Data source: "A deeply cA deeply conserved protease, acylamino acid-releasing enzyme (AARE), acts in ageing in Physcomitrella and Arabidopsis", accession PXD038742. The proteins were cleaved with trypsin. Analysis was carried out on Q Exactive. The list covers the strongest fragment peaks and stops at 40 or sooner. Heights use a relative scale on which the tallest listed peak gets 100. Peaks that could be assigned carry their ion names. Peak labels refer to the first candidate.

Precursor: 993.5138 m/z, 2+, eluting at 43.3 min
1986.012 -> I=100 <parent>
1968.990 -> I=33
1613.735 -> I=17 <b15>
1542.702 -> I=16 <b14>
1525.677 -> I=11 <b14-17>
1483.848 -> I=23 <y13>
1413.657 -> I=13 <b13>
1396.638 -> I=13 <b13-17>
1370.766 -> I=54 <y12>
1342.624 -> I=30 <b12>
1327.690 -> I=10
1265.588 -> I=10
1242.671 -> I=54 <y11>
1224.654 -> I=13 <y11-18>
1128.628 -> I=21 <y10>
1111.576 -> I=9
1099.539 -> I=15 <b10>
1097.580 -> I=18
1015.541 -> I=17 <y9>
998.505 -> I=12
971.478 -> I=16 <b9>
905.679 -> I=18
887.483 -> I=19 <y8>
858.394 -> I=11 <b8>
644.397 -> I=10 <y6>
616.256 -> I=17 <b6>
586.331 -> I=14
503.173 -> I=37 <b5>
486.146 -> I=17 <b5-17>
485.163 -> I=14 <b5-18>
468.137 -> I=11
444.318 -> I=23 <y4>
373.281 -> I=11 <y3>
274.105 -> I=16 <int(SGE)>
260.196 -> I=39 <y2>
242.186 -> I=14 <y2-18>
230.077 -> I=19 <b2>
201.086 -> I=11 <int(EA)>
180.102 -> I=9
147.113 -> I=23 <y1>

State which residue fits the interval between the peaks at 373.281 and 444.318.
For a gap of 71.037, the match is alanine (A), with residue mass 71.037.

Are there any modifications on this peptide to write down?
No, nothing to report.

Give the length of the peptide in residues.
Length: 18 residues.

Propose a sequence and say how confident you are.
DNSGEIKNLQNEAEAILK [99%]

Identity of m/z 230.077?
The peak at m/z 230.077 belongs to b2, i.e. the first 2 residues (DN), charge 1+.

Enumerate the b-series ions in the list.
b2, b5, b6, b8, b9, b10, b12, b13, b14 and b15.